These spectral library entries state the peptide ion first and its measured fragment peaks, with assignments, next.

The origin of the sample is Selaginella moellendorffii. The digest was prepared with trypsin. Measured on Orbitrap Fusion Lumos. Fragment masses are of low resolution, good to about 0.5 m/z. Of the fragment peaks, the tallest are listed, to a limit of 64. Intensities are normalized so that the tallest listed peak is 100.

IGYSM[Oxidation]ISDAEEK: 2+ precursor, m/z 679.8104
387.29	8	?
405.40	9	y(3)
449.17	7	?
476.41	27	y(4)
477.38	13	?
504.42	7	y(9)-H2O^2
513.40	9	y(9)^2
568.25	11	b(5)
579.60	8	?
585.96	20	?
590.45	9	?
591.44	17	y(5)
592.56	12	?
595.08	43	y(10)^2
615.50	9	?
617.46	11	?
618.50	8	?
622.21	9	?
623.42	14	y(11)^2
624.72	8	?
625.97	9	?
635.24	12	?
636.37	10	?
638.52	23	?
640.17	13	?
642.27	9	?
643.34	9	?
647.86	26	?
648.53	28	?
649.50	11	?
650.45	10	?
653.40	20	?
654.25	15	?
657.71	15	?
658.78	13	?
659.71	18	?
660.67	18	?
661.54	34	?
662.45	42	?
663.51	24	?
664.65	12	?
666.00	19	?
667.17	21	?
667.89	22	?
668.65	9	?
669.75	22	?
670.73	100	precursor-H2O^2
671.65	44	?
725.33	7	?
752.52	32	?
768.53	9	b(7)
783.47	8	?
791.53	40	y(7)
792.59	13	y(7)+i
865.59	17	b(8)-H2O
883.65	10	b(8)
938.66	24	y(8)
939.65	10	y(8)+i
1025.64	52	y(9)
1026.59	17	y(9)+i
1083.71	13	b(10)
1084.72	10	b(10)+i
1245.86	13	?
1246.86	8	?
Certainty: 0.99

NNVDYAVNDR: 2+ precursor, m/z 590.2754
229.11	12	b(2)
274.26	18	?
276.20	8	?
328.30	22	b(3)
330.22	16	?
389.18	10	?
404.33	19	y(3)
443.37	13	b(4)
460.39	18	?
461.42	8	?
476.26	14	?
503.38	14	y(4)
505.12	9	?
535.50	9	?
541.57	8	?
545.46	7	?
550.00	8	?
557.65	13	?
558.49	23	?
559.49	9	?
560.92	17	?
563.49	8	?
564.41	24	?
565.56	12	?
566.67	8	?
568.76	12	?
569.72	12	?
570.79	9	?
571.46	9	?
572.21	31	?
573.15	39	?
574.30	56	y(5)
575.30	19	y(5)+i
577.82	22	?
578.91	26	?
580.22	21	?
581.11	97	precursor-H2O^2
581.87	97	?
582.55	39	?
606.36	11	b(5)
656.39	8	?
660.50	13	?
677.42	10	b(6)
681.50	11	?
685.02	24	?
702.63	10	?
719.55	9	?
720.60	7	?
737.57	27	y(6)
738.49	10	y(6)+i
754.28	9	?
759.66	9	?
776.43	10	b(7)
790.61	10	?
816.61	17	?
817.61	9	?
852.55	100	y(7)
853.60	35	y(7)+i
903.64	43	?
904.64	24	?
905.58	33	?
906.56	17	?
951.72	38	y(8)
952.71	13	y(8)+i
Certainty: 0.99

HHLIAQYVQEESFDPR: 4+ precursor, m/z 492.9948
259.24	7	?
272.21	54	y(2)
273.22	6	?
311.55	11	?
321.80	8	b(8)^3
336.89	8	?
350.99	12	b(6)^2
364.55	19	?
375.59	11	?
387.35	18	y(3)
407.40	23	?
432.55	27	b(7)^2
433.37	10	?
435.39	11	?
441.06	12	?
445.05	8	?
450.40	65	b(11)^3
451.15	10	?
457.55	7	?
467.95	8	?
470.17	9	?
473.50	8	?
474.53	15	?
475.32	29	?
476.39	8	?
477.29	16	?
479.08	100	?
479.93	33	?
481.10	10	?
481.91	47	b(8)^2
483.39	26	b(4)-H2O
484.46	84	?
486.65	15	?
487.59	10	?
522.57	23	?
534.46	27	y(4)
544.66	9	?
545.85	35	b(9)^2
546.57	19	?
555.13	6	?
560.93	89	?
561.82	9	?
566.92	28	?
590.39	8	?
591.06	8	?
596.62	7	?
610.82	53	?
611.72	10	?
615.45	7	?
621.47	52	y(5)
622.44	28	y(5)+i
624.49	11	?
626.68	14	?
635.84	10	?
666.70	8	?
675.15	46	b(11)^2
676.04	7	?
700.54	8	b(6)
709.59	23	b(12)-H2O^2
710.49	6	?
718.66	37	b(12)^2
719.64	13	?
750.53	10	y(6)
880.67	9	?
Certainty: 0.99

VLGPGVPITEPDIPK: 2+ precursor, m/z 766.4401
495.51	9	a(6)
505.48	6	?
523.46	34	b(6)
524.47	4	b(6)+i
550.62	24	?
551.49	7	?
564.03	4	?
569.54	6	?
607.28	4	?
632.17	17	y(12)^2
652.24	4	?
660.66	35	y(13)^2
668.52	4	?
679.90	5	?
689.89	3	?
695.61	3	?
713.73	4	?
717.40	5	?
722.39	4	?
724.40	6	?
725.53	5	?
726.50	3	?
729.55	4	?
730.71	6	?
731.76	4	?
733.73	7	?
738.76	5	?
742.83	5	?
743.77	4	?
744.81	6	?
745.64	6	?
747.92	9	?
748.74	16	?
749.58	6	?
750.53	7	?
751.72	10	?
752.70	3	?
753.75	11	?
754.55	7	?
755.32	8	?
756.91	16	?
757.71	24	precursor-H2O^2
782.28	3	?
799.70	5	?
806.65	9	?
807.64	8	?
853.92	5	?
885.62	4	?
889.64	11	?
890.71	5	?
900.17	3	?
908.57	4	?
959.26	4	?
963.77	5	?
974.72	6	?
1002.83	10	?
1003.82	9	?
1009.76	100	y(9)
1010.73	30	y(9)+i
1011.64	4	?
1099.89	13	?
1100.85	21	?
1101.87	8	?
1289.00	7	?
Certainty: 0.99

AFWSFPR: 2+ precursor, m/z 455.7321
191.07	17	a(2)
192.08	3	?
219.09	8	b(2)
223.21	2	?
272.27	2	y(2)
273.24	2	?
291.16	2	?
331.08	2	?
338.65	5	?
340.19	6	?
346.12	4	?
346.94	16	y(5)^2
349.22	4	?
351.49	3	?
353.25	3	?
360.27	2	?
397.45	3	?
398.55	3	?
405.37	25	b(3)
406.29	4	b(3)+i
407.36	2	?
410.13	7	?
417.55	4	?
419.42	19	y(3)
420.65	7	?
422.07	3	?
424.14	3	?
427.26	4	?
431.52	2	?
435.54	2	?
437.42	27	?
438.24	26	?
439.26	15	?
440.56	6	?
443.95	5	?
446.04	16	?
446.77	38	precursor-H2O^2
447.59	17	?
448.98	9	?
450.06	3	?
484.44	5	?
485.51	2	?
492.33	19	b(4)
493.43	3	b(4)+i
498.96	7	?
506.35	38	y(4)
507.38	14	y(4)+i
532.41	2	?
564.98	3	?
570.20	3	?
571.89	5	?
591.48	3	?
594.34	4	?
604.95	4	?
616.45	3	?
621.55	6	?
632.69	2	?
639.51	6	b(5)
648.59	4	?
653.98	3	?
692.47	100	y(5)
693.53	37	y(5)+i
701.37	2	?
764.88	3	?
Certainty: 0.98